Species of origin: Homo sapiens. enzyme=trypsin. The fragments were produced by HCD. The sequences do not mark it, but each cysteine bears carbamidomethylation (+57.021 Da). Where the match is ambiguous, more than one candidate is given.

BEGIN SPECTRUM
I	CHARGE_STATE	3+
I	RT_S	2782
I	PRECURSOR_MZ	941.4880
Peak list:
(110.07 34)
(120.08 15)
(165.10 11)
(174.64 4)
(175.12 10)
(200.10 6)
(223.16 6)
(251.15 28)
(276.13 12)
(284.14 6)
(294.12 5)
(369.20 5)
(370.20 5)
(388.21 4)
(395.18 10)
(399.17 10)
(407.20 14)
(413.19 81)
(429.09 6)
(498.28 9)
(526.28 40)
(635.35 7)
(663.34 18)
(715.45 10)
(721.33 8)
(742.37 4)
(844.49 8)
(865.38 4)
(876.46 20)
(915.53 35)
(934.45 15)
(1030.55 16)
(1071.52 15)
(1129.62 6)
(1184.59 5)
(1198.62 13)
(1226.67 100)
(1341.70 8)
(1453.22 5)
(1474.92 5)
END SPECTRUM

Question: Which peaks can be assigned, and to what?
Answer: [(175.12, "y(1) +R"), (715.45, "y(7)"), (844.49, "y(8) +E"), (915.53, "y(9) +A"), (1030.55, "y(10) +D"), (1129.62, "y(11) +V"), (1226.67, "y(12) +P"), (1341.70, "y(13) +D"), (276.13, "b(2) +FQ"), (413.19, "b(3) +H"), (526.28, "b(4) +L"), (663.34, "b(5) +H"), (876.46, "b(7) +GR"), (1198.62, "b(10) +PPQ"), (395.18, "b(3)-18"), (498.28, "a(4)"), (635.35, "a(5)"), (223.16, "internal HL-28"), (251.15, "internal HL"), (284.14, "internal PW"), (388.21, "internal HLH"), (399.17, "internal PWD"), (721.33, "internal PPQPWD"), (110.07, "imm(H)"), (120.08, "imm(F)")]

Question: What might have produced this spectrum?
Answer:
#1 FQHLHGRPPQPWDPVDAETVVGLAR - 0.99